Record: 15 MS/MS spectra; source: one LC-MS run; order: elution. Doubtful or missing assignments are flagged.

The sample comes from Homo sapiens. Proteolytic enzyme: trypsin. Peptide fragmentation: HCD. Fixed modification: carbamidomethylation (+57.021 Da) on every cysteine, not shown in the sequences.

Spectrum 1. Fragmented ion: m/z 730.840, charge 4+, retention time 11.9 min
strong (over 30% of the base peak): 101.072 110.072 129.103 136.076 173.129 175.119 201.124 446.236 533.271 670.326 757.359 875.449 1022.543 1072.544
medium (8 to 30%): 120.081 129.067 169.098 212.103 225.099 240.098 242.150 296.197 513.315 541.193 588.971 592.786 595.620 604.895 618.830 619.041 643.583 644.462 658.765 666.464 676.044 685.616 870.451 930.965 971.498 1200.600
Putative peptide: LSQNSMHSSPASSNYQQTTISHSPSSR as its M+1 isotope (highly likely, 90%)
PTMs: none | Formula: C118H187N39O46S | Intensity explained: 53% | Order taken from the database: L1-S2, Q3-Q16, P24-S26
Ion assignments: {"175.119": "y1 +R", "446.236": "y4 +PSS", "533.271": "y5 +S", "670.326": "y6 +H", "757.359": "y7 +S", "870.451": "y8 +I", "971.498": "y9 +T", "1072.544": "y10 +T", "1200.600": "y11 +Q", "201.124": "b2 +LS", "173.129": "a2", "169.098": "int PA", "225.099": "int HS", "101.072": "imm Q", "110.072": "imm H", "136.076": "imm Y"}

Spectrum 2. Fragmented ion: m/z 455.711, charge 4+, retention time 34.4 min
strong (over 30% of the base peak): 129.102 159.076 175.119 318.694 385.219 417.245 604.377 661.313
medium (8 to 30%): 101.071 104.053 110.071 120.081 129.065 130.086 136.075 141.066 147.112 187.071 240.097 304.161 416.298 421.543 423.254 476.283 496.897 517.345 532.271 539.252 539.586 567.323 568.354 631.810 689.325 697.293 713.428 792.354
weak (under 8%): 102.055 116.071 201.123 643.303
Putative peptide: DAQQDARDKMEDIER (almost certain, 99%)
PTMs: none | Formula: C71H118N24O30S | Intensity explained: 41% | Order taken from the database: D1-A2, A6-K9
Ion assignments: {"175.119": "y1 +R", "304.161": "y2 +E", "417.245": "y3 +I", "532.271": "y4 +D", "661.313": "y5 +E", "792.354": "y6 +M", "631.810": "y10++", "421.543": "y10+++", "689.325": "y11++ +D", "187.071": "b2 +DA", "643.303": "y5-H2O", "159.076": "a2", "101.071": "imm Q", "102.055": "imm E", "104.053": "imm M"}

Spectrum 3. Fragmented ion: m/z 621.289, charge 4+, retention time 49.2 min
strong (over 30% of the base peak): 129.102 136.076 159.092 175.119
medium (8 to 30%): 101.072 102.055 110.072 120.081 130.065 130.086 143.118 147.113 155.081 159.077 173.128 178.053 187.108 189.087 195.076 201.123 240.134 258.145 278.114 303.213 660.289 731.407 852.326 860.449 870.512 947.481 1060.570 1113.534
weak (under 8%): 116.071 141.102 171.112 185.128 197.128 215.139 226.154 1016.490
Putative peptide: TGKDSGNWDTSGSELSEGELEKR (highly likely, 90%)
PTMs: none | Formula: C101H160N30O43 | Intensity explained: 29% | Order taken from the database: T1-G2, K3-N7, W8-E14, G18-E21
Ion assignments: {"175.119": "y1 +R", "303.213": "y2 +K", "731.407": "y6", "860.449": "y7 +E", "947.481": "y8 +S", "1060.570": "y9 +L", "159.077": "b2 +TG", "660.289": "b7", "102.055": "imm E", "159.092": "imm W"}

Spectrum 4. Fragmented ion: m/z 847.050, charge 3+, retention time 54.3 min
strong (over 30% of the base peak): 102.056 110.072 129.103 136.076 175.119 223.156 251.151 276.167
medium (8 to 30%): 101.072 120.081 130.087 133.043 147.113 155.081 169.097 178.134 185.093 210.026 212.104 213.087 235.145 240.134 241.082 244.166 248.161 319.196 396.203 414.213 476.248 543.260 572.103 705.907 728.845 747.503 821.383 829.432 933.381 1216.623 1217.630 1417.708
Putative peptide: HLYECTEEENDNSLEKDIATK as its M+1 isotope (highly likely, 90%)
PTMs: only the fixed ones | Formula: C105H164N28O43S | Intensity explained: 57% | Order taken from the database: H1-L2, C5-E7, E8-I18
Ion assignments: {"147.113": "y1 +K", "248.161": "y2 +T", "319.196": "y3 +A", "251.151": "b2 +HL", "414.213": "b3 +Y", "543.260": "b4 +E", "933.381": "b7 +CTE", "129.103": "y1-H2O", "130.087": "y1-NH3", "396.203": "b3-H2O", "223.156": "a2", "102.056": "imm E", "110.072": "imm H", "133.043": "imm C(cam)", "136.076": "imm Y"}

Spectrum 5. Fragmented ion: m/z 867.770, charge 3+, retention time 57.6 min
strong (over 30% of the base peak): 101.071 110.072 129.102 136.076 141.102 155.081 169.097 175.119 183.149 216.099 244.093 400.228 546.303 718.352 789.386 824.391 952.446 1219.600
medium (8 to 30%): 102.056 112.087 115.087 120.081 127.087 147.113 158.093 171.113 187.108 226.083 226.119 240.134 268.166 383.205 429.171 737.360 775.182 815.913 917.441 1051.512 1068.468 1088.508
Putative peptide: VSTGPGPADQKTEIPAVQSSSYPQR as its M+1 isotope (highly likely, 90%)
PTMs: none | Formula: C111H178N32O40 | Intensity explained: 60% | Order taken from the database: V1-S2, T3-I14, P15-A16, S20-Y22, P23-Q24
Ion assignments: {"175.119": "y1 +R", "400.228": "y3 +PQ", "737.360": "y6 +SSY", "824.391": "y7 +S", "952.446": "y8 +Q", "1051.512": "y9 +V", "1219.600": "y11 +PA", "187.108": "b2 +VS", "158.093": "y1-NH3", "383.205": "y3-NH3", "169.097": "b2-H2O", "815.913": "b17-H2O++", "127.087": "int GP-CO", "155.081": "int GP", "171.113": "int AV", "216.099": "int QS", "226.119": "int PQ", "244.093": "int DQ", "268.166": "int PAV", "101.071": "imm Q", "102.056": "imm E", "112.087": "imm R-NH3", "136.076": "imm Y"}

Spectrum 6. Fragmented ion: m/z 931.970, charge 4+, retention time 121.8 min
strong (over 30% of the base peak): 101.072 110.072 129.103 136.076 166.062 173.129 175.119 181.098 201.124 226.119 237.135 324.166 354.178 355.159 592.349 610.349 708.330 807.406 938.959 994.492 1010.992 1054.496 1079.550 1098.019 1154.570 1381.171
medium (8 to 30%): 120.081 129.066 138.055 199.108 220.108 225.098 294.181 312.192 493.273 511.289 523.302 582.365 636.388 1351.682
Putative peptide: GAAPTLVPQQPEQVLSSGSPAASEARDPGVSESPPPGR as its M+1 isotope (highly likely, 90%)
PTMs: none | Formula: C158H255N47O57 | Intensity explained: 52% | Order taken from the database: G1-A2, A3-L6, P8-Q10, P11-V14, G18-S19, P20-D27, P28-S33, P34-G37
Ion assignments: {"175.119": "y1 +R", "523.302": "y5", "1079.550": "y11", "938.959": "y19++", "1010.992": "y21++ +GS", "1054.496": "y22++ +S", "1098.019": "y23++ +S", "1154.570": "y24++ +L", "1381.171": "y28++", "129.066": "b2 +GA", "511.289": "b6", "610.349": "b7 +V", "493.273": "b6-H2O", "592.349": "b7-H2O", "101.072": "a2", "582.365": "a7", "294.181": "int PTL-H2O", "312.192": "int PTL", "354.178": "int PQQ", "355.159": "int QPE", "708.330": "int PQQPEQ"}

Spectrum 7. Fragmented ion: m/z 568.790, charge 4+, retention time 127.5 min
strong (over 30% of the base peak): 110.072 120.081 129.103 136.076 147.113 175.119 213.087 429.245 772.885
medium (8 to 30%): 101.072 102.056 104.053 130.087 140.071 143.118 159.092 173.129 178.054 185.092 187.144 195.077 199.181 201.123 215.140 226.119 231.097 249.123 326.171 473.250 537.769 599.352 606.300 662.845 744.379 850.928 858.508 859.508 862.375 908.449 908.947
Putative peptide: ETLLN[Deamidated]GVGYLHEGLSPMERR (almost certain, 99%)
PTMs: deamidation on N5 | Formula: C98H158N28O32S | Intensity explained: 53% | Order taken from the database: E1-T2, G6-V7, G13-R19
Ion assignments: {"175.119": "y1 +R", "473.250": "y8++", "537.769": "y9++ +E", "606.300": "y10++ +H", "662.845": "y11++ +L", "744.379": "y12++ +Y", "772.885": "y13++ +G", "850.928": "y15++ +GV", "908.449": "y16++ +N[Deamidated]", "231.097": "b2 +ET", "213.087": "b2-H2O", "326.171": "b3-H2O", "102.056": "a1", "173.129": "int LS-CO", "185.092": "int SP", "187.144": "int TL-CO", "201.123": "int LS", "215.140": "int TL", "104.053": "imm M", "110.072": "imm H", "136.076": "imm Y", "908.947": "y16++ 13C"}

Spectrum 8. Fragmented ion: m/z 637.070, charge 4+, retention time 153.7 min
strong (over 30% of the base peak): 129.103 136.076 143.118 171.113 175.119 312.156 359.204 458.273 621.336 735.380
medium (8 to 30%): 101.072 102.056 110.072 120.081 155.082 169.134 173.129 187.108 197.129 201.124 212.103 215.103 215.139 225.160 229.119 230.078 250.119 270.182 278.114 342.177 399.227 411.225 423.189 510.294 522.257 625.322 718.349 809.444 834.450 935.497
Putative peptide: GLVEPVDVVDNADGTQTVNYVPSR as its M+1 isotope (highly likely, 85%) or something else (less likely, 15%)
PTMs: none | Formula: C109H174N30O40 | Intensity explained: 85% | Order taken from the database: G1-L2, P5-V8, V9-Q16, P22-S23
Ion assignments: {"175.119": "y1 +R", "359.204": "y3 +PS", "458.273": "y4 +V", "621.336": "y5 +Y", "735.380": "y6 +N", "834.450": "y7 +V", "935.497": "y8 +T", "171.113": "b2 +GL", "270.182": "b3 +V", "399.227": "b4 +E", "809.444": "b8", "342.177": "y3-NH3", "718.349": "y6-NH3", "143.118": "a2", "169.134": "int PV-CO", "173.129": "int TV-CO", "187.108": "int VD-CO", "197.129": "int PV", "201.124": "int TV", "215.103": "int VD", "229.119": "int VE", "230.078": "int DN", "250.119": "int NY-CO", "278.114": "int NY", "312.156": "int PVD", "411.225": "int PVDV", "510.294": "int PVDVV", "625.322": "int PVDVVD", "101.072": "imm Q", "102.056": "imm E", "136.076": "imm Y"}

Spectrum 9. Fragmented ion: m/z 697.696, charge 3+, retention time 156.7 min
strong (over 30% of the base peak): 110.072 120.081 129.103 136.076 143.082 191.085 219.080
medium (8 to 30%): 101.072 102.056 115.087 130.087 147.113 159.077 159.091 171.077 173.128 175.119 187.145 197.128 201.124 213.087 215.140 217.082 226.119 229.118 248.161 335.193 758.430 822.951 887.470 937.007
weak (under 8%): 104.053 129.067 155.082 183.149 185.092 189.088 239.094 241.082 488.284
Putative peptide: SMVEEGTGLRLLEAAAQSTK (highly likely, 90%)
PTMs: none | Formula: C87H151N25O32S | Intensity explained: 47% | Order taken from the database: S1-M2, G6-Q17
Ion assignments: {"147.113": "y1 +K", "248.161": "y2 +T", "335.193": "y3 +S", "758.430": "y15++", "822.951": "y16++ +E", "887.470": "y17++ +E", "937.007": "y18++ +V", "219.080": "b2 +SM", "129.103": "y1-H2O", "130.087": "y1-NH3", "191.085": "a2", "101.072": "imm Q", "102.056": "imm E", "104.053": "imm M"}

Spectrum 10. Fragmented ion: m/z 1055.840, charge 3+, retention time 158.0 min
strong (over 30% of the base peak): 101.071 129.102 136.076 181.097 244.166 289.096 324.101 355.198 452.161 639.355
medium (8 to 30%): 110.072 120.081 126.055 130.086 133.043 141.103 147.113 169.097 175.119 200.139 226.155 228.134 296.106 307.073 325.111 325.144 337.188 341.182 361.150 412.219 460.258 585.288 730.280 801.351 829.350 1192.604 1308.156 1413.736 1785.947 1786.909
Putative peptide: YCQVSFQDDHVSLESAFTVRPLPDEPK as its M+1 isotope (about even, 60%) or something else (about even, 40%)
Ion assignments: {"147.113": "y1 +K", "244.166": "y2 +P", "585.288": "y5 +PDE", "1785.947": "y16", "324.101": "b2 +YC", "452.161": "b3 +Q", "129.102": "y1-H2O", "130.086": "y1-NH3", "226.155": "y2-H2O", "355.198": "y3-H2O", "296.106": "a2", "200.139": "int QV-CO", "228.134": "int QV", "289.096": "int CQ", "101.071": "imm Q", "110.072": "imm H", "120.081": "imm F", "133.043": "imm C(cam)", "136.076": "imm Y"}

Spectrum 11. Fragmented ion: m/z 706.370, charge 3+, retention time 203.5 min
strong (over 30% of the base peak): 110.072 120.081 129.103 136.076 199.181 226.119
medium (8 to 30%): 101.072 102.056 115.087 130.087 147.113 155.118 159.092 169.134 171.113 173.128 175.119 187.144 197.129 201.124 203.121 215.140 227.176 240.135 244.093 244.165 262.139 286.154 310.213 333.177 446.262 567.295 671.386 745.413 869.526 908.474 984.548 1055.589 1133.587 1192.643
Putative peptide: VMENVGLGALPQYGELLADK (highly likely, 90%)
PTMs: none | Formula: C94H153N23O30S | Intensity explained: 38% | Order taken from the database: V1-L10, P11-Q12, G14-L16
Ion assignments: {"147.113": "y1 +K", "262.139": "y2 +D", "333.177": "y3 +A", "446.262": "y4 +L", "745.413": "y7 +GEL", "908.474": "y8 +Y", "1133.587": "y10 +PQ", "567.295": "y10++", "129.103": "y1-H2O", "130.087": "y1-NH3", "203.121": "a2", "101.072": "imm Q", "102.056": "imm E", "136.076": "imm Y"}

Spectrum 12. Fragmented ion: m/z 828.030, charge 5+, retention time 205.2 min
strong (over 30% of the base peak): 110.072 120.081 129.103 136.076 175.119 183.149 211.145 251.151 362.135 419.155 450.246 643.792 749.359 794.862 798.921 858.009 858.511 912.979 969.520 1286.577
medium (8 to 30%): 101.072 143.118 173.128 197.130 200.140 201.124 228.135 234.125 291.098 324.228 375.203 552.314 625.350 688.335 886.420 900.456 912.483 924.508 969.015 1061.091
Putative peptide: IHNFLKGNPGFSGLNLNIPILSSLGSSAPSESHPSDFQR as its M+1 isotope (highly likely, 85%) or something else (less likely, 15%)
PTMs: none | Formula: C184H284N52O57 | Intensity explained: 61% | Order taken from the database: I1-H2, N3-L5, K6-N8, P9-N15, L16-N17, I18-L24, G25-A28, P29-S32, P34-D36, F37-Q38
Ion assignments: {"175.119": "y1 +R", "450.246": "y3 +FQ", "749.359": "y6 +PSD", "886.420": "y7 +H", "1286.577": "y11", "643.792": "y11++", "794.862": "y15++", "251.151": "b2 +IH", "625.350": "b5 +NFL", "924.508": "b8 +KGN", "798.921": "b15++", "912.483": "b17++ +LN", "173.128": "int LS-CO", "183.149": "int IP-CO", "200.140": "int LN-CO", "201.124": "int LS", "211.145": "int IP", "228.135": "int LN", "324.228": "int IPI", "375.203": "int NFL", "101.072": "imm Q", "110.072": "imm H", "120.081": "imm F", "912.979": "b17++ 13C"}

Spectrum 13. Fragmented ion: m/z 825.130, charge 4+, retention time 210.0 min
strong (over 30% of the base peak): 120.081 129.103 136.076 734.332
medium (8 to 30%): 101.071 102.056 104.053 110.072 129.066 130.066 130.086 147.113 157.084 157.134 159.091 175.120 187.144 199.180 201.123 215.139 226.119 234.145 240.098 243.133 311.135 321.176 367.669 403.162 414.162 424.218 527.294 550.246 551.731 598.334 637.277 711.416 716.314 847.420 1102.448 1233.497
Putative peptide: GQDRWSQEDMLTLLECMKNNLPSNDSSK as its M+1 isotope (more likely than not, 80%) or something else (less likely, 20%)
Ion assignments: {"147.113": "y1 +K", "234.145": "y2 +S", "321.176": "y3 +S", "550.246": "y5 +ND", "637.277": "y6 +S", "734.332": "y7 +P", "367.669": "y7++", "847.420": "y8 +L", "1102.448": "b9", "551.731": "b9++", "1233.497": "b10 +M", "129.103": "y1-H2O", "130.086": "y1-NH3", "716.314": "y7-H2O", "403.162": "int LEC", "414.162": "int PSND", "101.071": "imm Q", "102.056": "imm E", "104.053": "imm M", "159.091": "imm W"}

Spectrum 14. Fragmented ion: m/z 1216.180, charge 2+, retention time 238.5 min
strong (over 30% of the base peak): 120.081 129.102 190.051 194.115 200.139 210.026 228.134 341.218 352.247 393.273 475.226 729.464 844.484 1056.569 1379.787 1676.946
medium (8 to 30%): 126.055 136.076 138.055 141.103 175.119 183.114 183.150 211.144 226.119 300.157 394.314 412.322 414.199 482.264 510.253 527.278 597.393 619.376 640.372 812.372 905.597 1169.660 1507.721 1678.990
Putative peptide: NLLGELN[Deamidated]PSIPLLPDDILSQIR (more likely than not, 65%) or NLLGELNPSIPLLPDDILSQIR as its M+1 isotope (less likely, 30%)
The extra dalton could be deamidation or an isotope peak.
Ion assignments (first sequence): {"175.119": "y1 +R", "729.464": "y6", "844.484": "y7 +D", "1056.569": "y9 +PD", "1169.660": "y10 +L", "1379.787": "y12 +PL", "1676.946": "y15 +PSI", "228.134": "b2 +NL", "341.218": "b3 +L", "527.278": "b5 +GE", "640.372": "b6 +L", "510.253": "b5-NH3", "200.139": "a2", "183.150": "int IP-CO", "211.144": "int IP", "300.157": "int LGE"}

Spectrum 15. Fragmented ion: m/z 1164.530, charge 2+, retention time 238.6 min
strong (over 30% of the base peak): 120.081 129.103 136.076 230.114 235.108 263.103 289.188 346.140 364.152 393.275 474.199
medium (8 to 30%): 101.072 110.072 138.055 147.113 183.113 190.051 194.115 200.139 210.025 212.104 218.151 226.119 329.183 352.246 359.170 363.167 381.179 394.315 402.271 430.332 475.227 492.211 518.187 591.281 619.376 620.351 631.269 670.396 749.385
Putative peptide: DFTQVFDSYAQFEESMIAAK as its M+1 isotope (highly likely, 90%)
PTMs: none | Formula: C105H151N23O35S | Intensity explained: 76% | Order taken from the database: D1-F2, F6-E13, S15-M16
Ion assignments: {"147.113": "y1 +K", "218.151": "y2 +A", "289.188": "y3 +A", "402.271": "y4 +I", "620.351": "y6 +SM", "749.385": "y7 +E", "263.103": "b2 +DF", "364.152": "b3 +T", "492.211": "b4 +Q", "591.281": "b5 +V", "129.103": "y1-H2O", "200.139": "y2-H2O", "346.140": "b3-H2O", "474.199": "b4-H2O", "235.108": "a2", "212.104": "int TQ-H2O", "230.114": "int TQ", "329.183": "int TQV", "363.167": "int YAQ", "101.072": "imm Q", "120.081": "imm F", "136.076": "imm Y"}